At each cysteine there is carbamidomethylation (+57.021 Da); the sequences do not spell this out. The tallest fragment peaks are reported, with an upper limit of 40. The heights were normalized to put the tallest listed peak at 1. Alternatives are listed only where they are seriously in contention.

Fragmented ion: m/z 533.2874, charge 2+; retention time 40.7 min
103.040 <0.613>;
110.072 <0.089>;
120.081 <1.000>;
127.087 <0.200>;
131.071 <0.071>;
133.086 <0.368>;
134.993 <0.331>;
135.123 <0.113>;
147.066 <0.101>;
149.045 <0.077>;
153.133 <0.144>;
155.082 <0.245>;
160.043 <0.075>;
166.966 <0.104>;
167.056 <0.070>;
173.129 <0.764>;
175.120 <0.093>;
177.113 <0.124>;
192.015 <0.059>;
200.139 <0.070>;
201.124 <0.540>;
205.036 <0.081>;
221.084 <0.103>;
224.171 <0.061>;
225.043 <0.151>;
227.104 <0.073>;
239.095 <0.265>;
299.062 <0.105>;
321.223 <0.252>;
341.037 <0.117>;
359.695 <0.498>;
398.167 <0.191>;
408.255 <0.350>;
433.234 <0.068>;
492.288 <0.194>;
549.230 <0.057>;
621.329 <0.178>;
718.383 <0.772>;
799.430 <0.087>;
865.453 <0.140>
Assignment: SLFPEGNPAK(+6.02)
Certainty: 0.99
Elemental formula: C42[13C]6H74N12O15; Matched intensity: 55%; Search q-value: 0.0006; From protein: Unconventional myosin-Ib (Myo1b, P46735); Residues: 552-561; Protein's organism: Mus musculus; Residues whose order the peaks leave open: S1-L2, G6-N7
What each peak is: imm(F) at 120.081; y1-H2O at 135.123; y1 at 153.133; a2 at 173.129; b2 at 201.124; y2 at 224.171; internal-PE at 227.104; y3 at 321.223; y7++ at 359.695; internal-PEGN at 398.167; y8++ at 433.234; y5 at 492.288; y6 at 621.329; y7 at 718.383; y8 at 865.453

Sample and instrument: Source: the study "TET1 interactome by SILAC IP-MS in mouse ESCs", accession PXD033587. The sample is from Mus musculus. Sample details: material: embryonic stem cells; silac mix: Tet1 FLAG IP (light) vs empty vector IP (heavy). Digest: trypsin. Fragmentation: HCD; instrument: LTQ Orbitrap Velos.